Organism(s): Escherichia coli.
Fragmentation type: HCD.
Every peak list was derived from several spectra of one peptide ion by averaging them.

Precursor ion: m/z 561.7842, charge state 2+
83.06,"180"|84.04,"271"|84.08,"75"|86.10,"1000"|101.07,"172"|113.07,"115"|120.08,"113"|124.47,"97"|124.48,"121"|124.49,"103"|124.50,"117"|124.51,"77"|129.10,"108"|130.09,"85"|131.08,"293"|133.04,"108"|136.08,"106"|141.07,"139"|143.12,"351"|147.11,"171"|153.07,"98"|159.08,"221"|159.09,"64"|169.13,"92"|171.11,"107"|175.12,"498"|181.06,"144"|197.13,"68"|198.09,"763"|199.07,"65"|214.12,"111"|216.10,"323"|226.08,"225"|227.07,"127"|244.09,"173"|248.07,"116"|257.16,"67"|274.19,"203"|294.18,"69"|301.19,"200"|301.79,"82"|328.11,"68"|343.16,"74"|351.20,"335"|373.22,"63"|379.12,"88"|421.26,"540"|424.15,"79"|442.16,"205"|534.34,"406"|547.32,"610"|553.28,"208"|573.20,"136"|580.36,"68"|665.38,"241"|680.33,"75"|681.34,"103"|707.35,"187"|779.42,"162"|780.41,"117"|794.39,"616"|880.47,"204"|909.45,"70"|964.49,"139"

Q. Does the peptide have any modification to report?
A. Yes, the peptide bears carbamidomethylation on C6.

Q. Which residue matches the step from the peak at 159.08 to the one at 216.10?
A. gap=57.02; residue=glycine (G); residue mass=57.02

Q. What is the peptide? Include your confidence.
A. ASGLSC[Carbamidomethyl]PVGFK - very strong

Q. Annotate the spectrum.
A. 86.10 [imm(L/I)] | 198.09 [b3-H2O] | 794.39 [y7] | 547.32 [y5] | 143.12 [GL-CO internal] | 351.20 [y3] | 216.10 [b3] | 131.08 [a2] | 159.08 [b2] | 707.35 [y6] | 147.11 [y1] | 141.07 [b2-H2O] | 964.49 [y9] | 248.07 [SC[Carbamidomethyl] internal] | 120.08 [imm(F)] | 133.04 [imm(C(cam))] | 129.10 [y1-H2O] | 171.11 [GL internal] | 169.13 [PV-CO internal] | 130.09 [y1-NH3] | 84.08 [imm(K-NH3)] | 294.18 [y2] | 197.13 [PV internal]